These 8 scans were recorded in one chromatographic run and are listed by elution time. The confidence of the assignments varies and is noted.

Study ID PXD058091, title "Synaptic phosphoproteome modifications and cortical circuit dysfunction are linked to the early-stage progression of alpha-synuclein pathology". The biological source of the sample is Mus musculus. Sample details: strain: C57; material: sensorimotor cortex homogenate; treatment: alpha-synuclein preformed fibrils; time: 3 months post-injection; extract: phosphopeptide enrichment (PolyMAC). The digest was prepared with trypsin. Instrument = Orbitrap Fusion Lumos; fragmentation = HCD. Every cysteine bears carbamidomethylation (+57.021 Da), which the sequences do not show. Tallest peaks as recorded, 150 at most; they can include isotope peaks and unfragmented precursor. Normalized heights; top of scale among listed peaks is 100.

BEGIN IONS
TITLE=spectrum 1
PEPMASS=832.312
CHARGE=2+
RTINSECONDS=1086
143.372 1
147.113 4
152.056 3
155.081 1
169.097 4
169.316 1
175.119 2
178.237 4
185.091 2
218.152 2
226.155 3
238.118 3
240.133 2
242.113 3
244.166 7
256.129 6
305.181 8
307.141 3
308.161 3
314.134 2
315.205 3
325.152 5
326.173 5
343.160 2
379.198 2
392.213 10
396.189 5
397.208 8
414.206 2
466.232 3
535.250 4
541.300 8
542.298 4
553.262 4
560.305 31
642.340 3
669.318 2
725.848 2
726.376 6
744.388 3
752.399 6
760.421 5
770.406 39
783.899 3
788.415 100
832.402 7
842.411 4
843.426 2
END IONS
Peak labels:
m/z 147.113: y1
m/z 155.081: b2-98
m/z 226.155: y2-18
m/z 242.113: b3-98
m/z 244.166: y2
m/z 315.205: y3
m/z 541.300: y5
m/z 542.298: y5 13C
Candidate sequences:
1. T(ph)ASEGSEAET(ph)PEAPK (30%)
2. T(ph)ASEGS(ph)EAETPEAPK (25%)
3. TAS(ph)EGSEAET(ph)PEAPK (20%)
4. TAS(ph)EGS(ph)EAETPEAPK (10%)
The fragments leave the site open.
Organism: Mus musculus
Precursor neutral mass: 1662.609 Da

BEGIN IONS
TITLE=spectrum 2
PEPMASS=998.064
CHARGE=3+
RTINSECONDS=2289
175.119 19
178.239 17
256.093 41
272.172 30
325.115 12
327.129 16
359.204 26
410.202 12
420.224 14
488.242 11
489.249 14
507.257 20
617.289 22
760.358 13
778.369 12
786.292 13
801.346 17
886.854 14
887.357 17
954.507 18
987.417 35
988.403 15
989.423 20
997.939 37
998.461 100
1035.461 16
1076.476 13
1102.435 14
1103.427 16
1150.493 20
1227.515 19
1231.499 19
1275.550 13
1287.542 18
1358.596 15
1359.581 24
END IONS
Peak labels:
m/z 175.119: y1
m/z 256.093: b3-18
m/z 272.172: y2
m/z 327.129: b4-18
m/z 359.204: y3
m/z 410.202: internal PPQS
m/z 420.224: internal PPPQ
m/z 488.242: y4
m/z 507.257: internal PPPQS
m/z 617.289: y5
m/z 801.346: y7-98
m/z 886.854: y16-98(2+)
m/z 887.357: y16-98(2+) 13C
m/z 987.417: y8-98
m/z 1102.435: y9-98
Candidate sequences:
1. DGTAPPPQSPSSPGSGQDEDWS(ph)DEESPR (90%)
Bond coverage: 5 of 27
Organism: Mus musculus
Precursor neutral mass: 2991.170 Da

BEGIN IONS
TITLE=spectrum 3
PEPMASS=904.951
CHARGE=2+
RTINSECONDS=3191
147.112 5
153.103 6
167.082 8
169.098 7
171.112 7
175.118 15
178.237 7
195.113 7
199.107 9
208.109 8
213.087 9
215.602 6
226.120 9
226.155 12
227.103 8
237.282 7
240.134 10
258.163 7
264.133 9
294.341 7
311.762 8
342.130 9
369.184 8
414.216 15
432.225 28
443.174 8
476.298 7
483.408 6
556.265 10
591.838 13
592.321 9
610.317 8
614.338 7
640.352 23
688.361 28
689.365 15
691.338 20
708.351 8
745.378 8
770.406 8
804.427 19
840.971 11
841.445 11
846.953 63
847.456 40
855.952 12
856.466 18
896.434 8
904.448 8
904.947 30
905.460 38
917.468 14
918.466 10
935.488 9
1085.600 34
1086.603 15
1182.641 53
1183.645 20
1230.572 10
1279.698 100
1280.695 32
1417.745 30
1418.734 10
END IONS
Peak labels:
m/z 171.112: internal IG
m/z 175.118: y1
m/z 195.113: internal PP
m/z 258.163: b2-18
m/z 432.225: b4-98
m/z 591.838: y12(2+)
m/z 640.352: y13(2+)
m/z 691.338: y7
m/z 804.427: y8
m/z 855.952: prec-98(2+)
m/z 896.434: prec-17(2+)
m/z 904.947: prec(2+)
m/z 1085.600: y11
m/z 1086.603: y11 13C
m/z 1182.641: y12
m/z 1183.645: y12 13C
m/z 1279.698: y13
m/z 1280.695: y13 13C
Candidate sequences:
1. KFSS(ph)PPPLAIGTSSPSR (75%)
2. KFS(ph)SPPPLAIGTSSPSR (15%)
The fragments leave the site open.
Organism: Mus musculus
Precursor neutral mass: 1807.887 Da

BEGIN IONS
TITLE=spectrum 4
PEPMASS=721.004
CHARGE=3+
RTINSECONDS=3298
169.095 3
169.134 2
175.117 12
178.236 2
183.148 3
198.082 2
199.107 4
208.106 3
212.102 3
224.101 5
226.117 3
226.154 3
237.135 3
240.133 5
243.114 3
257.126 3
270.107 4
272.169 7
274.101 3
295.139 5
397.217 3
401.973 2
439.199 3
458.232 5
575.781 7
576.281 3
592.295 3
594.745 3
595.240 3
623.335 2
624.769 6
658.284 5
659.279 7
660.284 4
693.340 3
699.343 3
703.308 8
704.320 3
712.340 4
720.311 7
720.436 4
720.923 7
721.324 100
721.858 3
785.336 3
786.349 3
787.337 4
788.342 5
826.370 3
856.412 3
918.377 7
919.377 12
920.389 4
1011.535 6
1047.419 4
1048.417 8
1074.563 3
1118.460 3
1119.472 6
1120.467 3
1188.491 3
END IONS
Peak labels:
m/z 175.117: y1
m/z 272.169: y2
m/z 274.101: b3
m/z 458.232: y4
m/z 575.781: y11-98(2+)
m/z 576.281: y11-98(2+) 13C
m/z 624.769: y11(2+)
m/z 786.349: b15-17(2+)
m/z 788.342: y14(2+)
Candidate sequences:
1. SEGALQVLDPGSRT(ph)PDGEPR (60%)
2. SEGALQVLDPGS(ph)RTPDGEPR (30%)
The fragments leave the site open.
Organism: Mus musculus
Precursor neutral mass: 2159.990 Da

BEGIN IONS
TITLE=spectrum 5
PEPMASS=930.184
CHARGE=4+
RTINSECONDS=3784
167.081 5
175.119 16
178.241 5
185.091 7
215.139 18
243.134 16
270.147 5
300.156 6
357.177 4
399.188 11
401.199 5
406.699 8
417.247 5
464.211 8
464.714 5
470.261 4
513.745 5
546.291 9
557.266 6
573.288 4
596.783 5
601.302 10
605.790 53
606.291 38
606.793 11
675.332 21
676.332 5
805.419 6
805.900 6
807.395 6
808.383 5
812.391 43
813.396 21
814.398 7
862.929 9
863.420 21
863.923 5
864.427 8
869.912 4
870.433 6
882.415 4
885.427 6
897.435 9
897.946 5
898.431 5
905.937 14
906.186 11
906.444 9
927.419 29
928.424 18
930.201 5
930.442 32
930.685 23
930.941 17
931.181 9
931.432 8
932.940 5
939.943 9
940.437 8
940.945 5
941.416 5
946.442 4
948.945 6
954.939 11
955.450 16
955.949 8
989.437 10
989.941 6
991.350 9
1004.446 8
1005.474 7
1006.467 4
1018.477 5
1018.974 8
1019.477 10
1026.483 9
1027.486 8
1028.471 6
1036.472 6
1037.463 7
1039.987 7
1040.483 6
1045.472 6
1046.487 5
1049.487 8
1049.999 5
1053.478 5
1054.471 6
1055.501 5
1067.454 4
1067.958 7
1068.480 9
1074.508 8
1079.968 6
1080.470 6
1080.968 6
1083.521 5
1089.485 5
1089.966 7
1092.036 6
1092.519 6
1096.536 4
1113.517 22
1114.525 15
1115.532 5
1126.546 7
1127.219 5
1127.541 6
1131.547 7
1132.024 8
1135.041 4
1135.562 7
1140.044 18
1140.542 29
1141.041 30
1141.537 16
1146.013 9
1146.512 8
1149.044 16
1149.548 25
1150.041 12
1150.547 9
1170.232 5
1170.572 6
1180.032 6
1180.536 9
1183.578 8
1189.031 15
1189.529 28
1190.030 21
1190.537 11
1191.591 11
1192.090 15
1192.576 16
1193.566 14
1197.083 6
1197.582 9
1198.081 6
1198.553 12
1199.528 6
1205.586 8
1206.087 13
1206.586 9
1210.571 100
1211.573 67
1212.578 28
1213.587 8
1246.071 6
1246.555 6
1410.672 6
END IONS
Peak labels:
m/z 167.081: internal PS-18
m/z 175.119: y1
m/z 185.091: internal PS
m/z 215.139: a2
m/z 243.134: b2
m/z 270.147: internal TPA
m/z 300.156: b3
m/z 399.188: internal PSVD
m/z 401.199: b4
m/z 406.699: y6(2+)
m/z 417.247: y3
m/z 464.211: y7(2+)
m/z 464.714: y7(2+) 13C
m/z 513.745: y8(2+)
m/z 546.291: y4
m/z 557.266: y9(2+)
m/z 596.783: y10-18(2+)
m/z 605.790: y10(2+)
m/z 606.291: y10(2+) 13C
m/z 606.793: y10(2+) 13C2
m/z 675.332: y5
m/z 676.332: y5 13C
m/z 805.419: b15(2+)
m/z 805.900: y14(2+)
m/z 812.391: y6
m/z 813.396: y6 13C
m/z 814.398: y6 13C2
m/z 862.929: b16(2+)
m/z 885.427: b8
m/z 897.435: b17-98(2+)
m/z 927.419: y7
m/z 928.424: y7 13C
m/z 946.442: b17(2+)
m/z 954.939: b18-98(2+)
m/z 1005.474: b19-98(2+)
m/z 1026.483: y8
m/z 1027.486: y8 13C
m/z 1045.472: b19-18(2+)
m/z 1054.471: b19(2+)
m/z 1089.485: b20-17(2+)
m/z 1113.517: y9
m/z 1114.525: y9 13C
m/z 1115.532: y9 13C2
m/z 1140.542: y20-98(2+)
m/z 1141.041: y20-98(2+) 13C
m/z 1141.537: y20-98(2+) 13C2
m/z 1146.013: b21-17(2+)
m/z 1146.512: b21-17(2+) 13C
m/z 1149.044: b22-98(2+)
m/z 1149.548: b22-98(2+) 13C
m/z 1150.041: b22-98(2+) 13C2
m/z 1150.547: b22-98(2+) 13C3
m/z 1189.031: b22-18(2+)
m/z 1189.529: y20(2+)
m/z 1190.030: y20(2+) 13C
m/z 1190.537: y20(2+) 13C2
m/z 1192.576: y10-18
m/z 1198.553: b11
m/z 1205.586: b23-98(2+)
m/z 1206.087: b23-98(2+) 13C
m/z 1206.586: b23-98(2+) 13C2
m/z 1210.571: y10
m/z 1211.573: y10 13C
m/z 1212.578: y10 13C2
m/z 1213.587: y10 13C3
m/z 1246.071: b23-17(2+)
m/z 1410.672: y12
Candidate sequences:
1. LEGTPACRPSEAALRDS(ph)DTSISIPSVDHEELER (90%)
2. LEGTPACRPSEAALRDSDT(ph)SISIPSVDHEELER (5%)
The fragments leave the site open.
Bond coverage: 20 of 32
Precursor neutral mass: 3716.707 Da

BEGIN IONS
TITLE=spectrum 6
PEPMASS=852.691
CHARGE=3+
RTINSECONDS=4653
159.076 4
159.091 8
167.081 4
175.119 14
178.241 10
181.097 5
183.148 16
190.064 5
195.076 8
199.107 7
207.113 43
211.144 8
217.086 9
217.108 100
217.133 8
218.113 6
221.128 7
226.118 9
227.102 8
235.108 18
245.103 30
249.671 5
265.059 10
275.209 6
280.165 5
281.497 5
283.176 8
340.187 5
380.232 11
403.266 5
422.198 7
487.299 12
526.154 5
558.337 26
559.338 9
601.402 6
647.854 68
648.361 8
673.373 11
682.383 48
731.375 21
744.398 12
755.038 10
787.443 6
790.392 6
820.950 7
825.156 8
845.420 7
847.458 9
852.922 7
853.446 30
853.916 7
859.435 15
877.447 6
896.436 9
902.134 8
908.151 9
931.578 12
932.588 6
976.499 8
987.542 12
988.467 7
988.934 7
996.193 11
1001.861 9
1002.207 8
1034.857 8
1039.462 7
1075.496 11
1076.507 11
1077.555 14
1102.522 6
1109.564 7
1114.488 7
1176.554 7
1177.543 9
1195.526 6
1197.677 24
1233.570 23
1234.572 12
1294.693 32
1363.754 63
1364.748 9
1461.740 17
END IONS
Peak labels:
m/z 159.091: imm(W)
m/z 175.119: y1
m/z 207.113: a2
m/z 235.108: b2
m/z 487.299: y4
m/z 558.337: y5
m/z 559.338: y5 13C
m/z 673.373: y6
m/z 744.398: y7
m/z 859.435: y8
m/z 988.467: y9
m/z 1075.496: y10
m/z 1076.507: y10 13C
m/z 1176.554: y11
m/z 1233.570: y12
m/z 1234.572: y12 13C
Candidate sequences:
1. SFFTDGS(ph)LDSWGTSEDADAPSKR (35%)
2. SFFT(ph)DGSLDSWGTSEDADAPSKR (35%)
3. SFFTDGSLDS(ph)WGTSEDADAPSKR (30%)
The fragments leave the site open.
Organism: Mus musculus
Precursor neutral mass: 2555.051 Da

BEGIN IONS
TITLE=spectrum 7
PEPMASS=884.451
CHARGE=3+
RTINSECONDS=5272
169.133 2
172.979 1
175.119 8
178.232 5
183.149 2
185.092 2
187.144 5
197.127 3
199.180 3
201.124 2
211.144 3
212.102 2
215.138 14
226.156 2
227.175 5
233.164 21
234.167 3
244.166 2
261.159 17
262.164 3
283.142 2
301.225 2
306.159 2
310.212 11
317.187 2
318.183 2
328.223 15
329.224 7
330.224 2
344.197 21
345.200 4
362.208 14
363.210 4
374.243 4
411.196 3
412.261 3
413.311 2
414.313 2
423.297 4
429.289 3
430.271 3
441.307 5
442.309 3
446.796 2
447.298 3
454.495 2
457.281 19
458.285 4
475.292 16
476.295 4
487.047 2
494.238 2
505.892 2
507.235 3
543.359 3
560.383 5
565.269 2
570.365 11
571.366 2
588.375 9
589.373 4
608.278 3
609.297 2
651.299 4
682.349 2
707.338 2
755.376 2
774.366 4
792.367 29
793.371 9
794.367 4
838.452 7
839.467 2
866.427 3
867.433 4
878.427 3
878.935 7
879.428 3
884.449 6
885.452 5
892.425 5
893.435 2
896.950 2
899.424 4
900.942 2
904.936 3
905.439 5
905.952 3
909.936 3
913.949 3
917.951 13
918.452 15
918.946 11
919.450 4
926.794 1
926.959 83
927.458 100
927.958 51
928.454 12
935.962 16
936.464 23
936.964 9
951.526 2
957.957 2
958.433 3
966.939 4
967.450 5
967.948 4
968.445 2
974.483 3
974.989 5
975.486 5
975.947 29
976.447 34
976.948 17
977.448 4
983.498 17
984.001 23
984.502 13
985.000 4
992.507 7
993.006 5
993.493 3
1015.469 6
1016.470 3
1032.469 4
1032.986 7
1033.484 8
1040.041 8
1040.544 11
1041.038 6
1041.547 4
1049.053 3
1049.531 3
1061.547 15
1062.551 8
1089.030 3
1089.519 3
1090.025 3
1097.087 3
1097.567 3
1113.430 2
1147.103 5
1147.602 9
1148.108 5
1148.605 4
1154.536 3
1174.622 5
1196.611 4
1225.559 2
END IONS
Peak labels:
m/z 175.119: y1
m/z 183.149: internal LP-28
m/z 185.092: internal PS
m/z 187.144: internal IT-28
m/z 197.127: internal IT-18
m/z 199.180: internal LL-28
m/z 211.144: internal LP
m/z 212.102: internal PGG
m/z 215.138: internal IT
m/z 227.175: internal LL
m/z 233.164: a2
m/z 234.167: a2 13C
m/z 261.159: b2
m/z 262.164: b2 13C
m/z 283.142: internal PGGA
m/z 306.159: y2
m/z 310.212: internal ITL-18
m/z 328.223: internal ITL
m/z 329.224: internal ITL 13C
m/z 330.224: internal ITL 13C2
m/z 344.197: b3-18
m/z 345.200: b3-18 13C
m/z 362.208: b3
m/z 363.210: b3 13C
m/z 411.196: internal PGGAQ
m/z 441.307: internal ITLL
m/z 447.298: a4
m/z 457.281: b4-18
m/z 458.285: b4-18 13C
m/z 475.292: b4
m/z 476.295: b4 13C
m/z 507.235: y4
m/z 560.383: a5
m/z 570.365: b5-18
m/z 571.366: b5-18 13C
m/z 588.375: b5
m/z 589.373: b5 13C
m/z 608.278: y5
m/z 792.367: y7
m/z 793.371: y7 13C
m/z 878.427: y18-98(2+)
m/z 884.449: prec(3+)
m/z 926.959: y19-98(2+)
m/z 927.458: y19-98(2+) 13C
m/z 927.958: y19-98(2+) 13C2
m/z 928.454: y19-98(2+) 13C3
m/z 966.939: y19-18(2+)
m/z 967.450: y19-18(2+) 13C
m/z 967.948: y19-18(2+) 13C2
m/z 968.445: y19-18(2+) 13C3
m/z 975.947: y19(2+)
m/z 976.447: y19(2+) 13C
m/z 976.948: y19(2+) 13C2
m/z 977.448: y19(2+) 13C3
m/z 983.498: y20-98(2+)
m/z 984.001: y20-98(2+) 13C
m/z 984.502: y20-98(2+) 13C2
m/z 985.000: y20-98(2+) 13C3
m/z 1015.469: y10-98
m/z 1016.470: y10-98 13C
m/z 1040.041: y21-98(2+)
m/z 1040.544: y21-98(2+) 13C
m/z 1041.038: y21-98(2+) 13C2
m/z 1041.547: y21-98(2+) 13C3
m/z 1089.030: y21(2+)
m/z 1113.430: y10
m/z 1147.103: y23-98(2+)
m/z 1147.602: y23-98(2+) 13C
m/z 1148.108: y23-98(2+) 13C2
m/z 1148.605: y23-98(2+) 13C3
Candidate sequences:
1. FITLLLPGGAQTAVRPGS(ph)PSTSNMR (98%)
Bond coverage: 11 of 24
Organism: Mus musculus
Precursor neutral mass: 2650.331 Da

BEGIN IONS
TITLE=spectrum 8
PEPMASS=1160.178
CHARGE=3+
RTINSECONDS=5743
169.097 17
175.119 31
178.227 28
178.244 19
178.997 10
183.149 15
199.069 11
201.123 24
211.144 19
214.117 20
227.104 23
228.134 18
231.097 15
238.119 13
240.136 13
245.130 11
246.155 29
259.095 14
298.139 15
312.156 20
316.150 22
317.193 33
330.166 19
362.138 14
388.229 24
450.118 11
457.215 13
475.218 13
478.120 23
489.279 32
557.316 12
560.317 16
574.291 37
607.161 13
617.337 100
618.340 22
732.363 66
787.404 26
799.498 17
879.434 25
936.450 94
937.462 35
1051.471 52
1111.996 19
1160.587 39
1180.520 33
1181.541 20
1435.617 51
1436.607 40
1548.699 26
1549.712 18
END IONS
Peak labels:
m/z 175.119: y1
m/z 201.123: b2
m/z 214.117: internal VN
m/z 228.134: internal LN
m/z 231.097: internal TE
m/z 245.130: internal ML
m/z 246.155: y2
m/z 259.095: internal EE
m/z 312.156: b3-18
m/z 317.193: y3
m/z 330.166: b3
m/z 362.138: internal TEM
m/z 388.229: y4
m/z 475.218: internal TEML
m/z 478.120: internal CSDD
m/z 489.279: y5
m/z 560.317: y6
m/z 574.291: b5
m/z 617.337: y7
m/z 618.340: y7 13C
m/z 732.363: y8
m/z 787.404: b7
m/z 879.434: y9
m/z 936.450: y10
m/z 1051.471: y11
m/z 1180.520: y12
m/z 1435.617: y15-98
m/z 1548.699: y16-98
m/z 1549.712: y16-98 13C
Candidate sequences:
1. VTEMLVNVLNICSDDELGS(ph)EEDGFDGATAAAR (99%)
Bond coverage: 16 of 31
Organism: Mus musculus
Precursor neutral mass: 3477.512 Da